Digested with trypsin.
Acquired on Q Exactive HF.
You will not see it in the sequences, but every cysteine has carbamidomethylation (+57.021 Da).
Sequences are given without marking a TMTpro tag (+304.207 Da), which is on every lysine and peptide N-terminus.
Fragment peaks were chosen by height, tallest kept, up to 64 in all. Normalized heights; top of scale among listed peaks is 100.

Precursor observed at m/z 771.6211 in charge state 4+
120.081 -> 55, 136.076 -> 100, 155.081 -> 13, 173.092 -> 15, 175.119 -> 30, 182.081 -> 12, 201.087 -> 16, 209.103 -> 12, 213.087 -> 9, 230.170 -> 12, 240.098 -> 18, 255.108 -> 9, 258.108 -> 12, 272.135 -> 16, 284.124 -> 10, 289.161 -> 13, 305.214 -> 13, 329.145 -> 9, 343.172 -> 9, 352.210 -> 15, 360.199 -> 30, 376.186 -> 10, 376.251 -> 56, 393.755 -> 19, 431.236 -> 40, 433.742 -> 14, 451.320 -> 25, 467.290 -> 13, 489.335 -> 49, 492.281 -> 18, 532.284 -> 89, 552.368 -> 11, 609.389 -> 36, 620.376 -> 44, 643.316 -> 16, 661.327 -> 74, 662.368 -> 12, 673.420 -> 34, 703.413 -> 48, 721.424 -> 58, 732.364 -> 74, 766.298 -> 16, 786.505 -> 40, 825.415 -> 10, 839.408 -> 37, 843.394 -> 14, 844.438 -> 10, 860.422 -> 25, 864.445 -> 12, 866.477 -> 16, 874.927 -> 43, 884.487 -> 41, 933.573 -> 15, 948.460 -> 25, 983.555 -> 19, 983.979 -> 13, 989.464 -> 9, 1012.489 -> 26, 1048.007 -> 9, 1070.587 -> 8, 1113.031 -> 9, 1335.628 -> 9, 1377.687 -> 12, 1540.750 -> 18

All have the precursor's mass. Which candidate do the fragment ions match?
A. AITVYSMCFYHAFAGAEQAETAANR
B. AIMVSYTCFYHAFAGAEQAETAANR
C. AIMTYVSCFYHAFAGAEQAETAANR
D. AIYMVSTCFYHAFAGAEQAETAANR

C; AIMTYVSCFYHAFAGAEQAETAANR.

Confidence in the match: secure
Peak identities:
| m/z | ion |
|---|---|
| 136.08 | immonium Y |
| 532.28 | y5 |
| 732.36 | y7 |
| 661.33 | y6 |
| 721.42 | b4 |
| 376.25 | b1 |
| 120.08 | immonium F |
| 489.34 | b2 |
| 703.41 | b4-18 |
| 620.38 | b3 |
| 874.93 | b12^2 |
| 884.49 | b5 |
| 431.24 | y4 |
| 839.41 | b11^2 |
| 360.20 | y3 |
| 175.12 | y1 |
| 1012.49 | b15^2 |
| 860.42 | y8 |
| 948.46 | b13^2 |
| 983.56 | b6 |
| 1540.75 | b10 |
| 240.10 | internal EQ-18 |
| 272.14 | y2-17 |
| 643.32 | y6-18 |
| 201.09 | internal AE |
| 866.48 | b5-18 |
| 173.09 | internal TA |
| 843.39 | y8-17 |
| 983.98 | b14^2 |
| 289.16 | y2 |
| 305.21 | whole tag |
| 155.08 | internal TA-18 |
| 209.10 | internal HA |
| 258.11 | internal EQ |
| 1377.69 | b9 |
| 1335.63 | y13 |
| 329.15 | internal AEQ |
| 989.46 | y9 |
| 343.17 | y3-17 |
| 1048.01 | b16^2 |
| 1070.59 | b7 |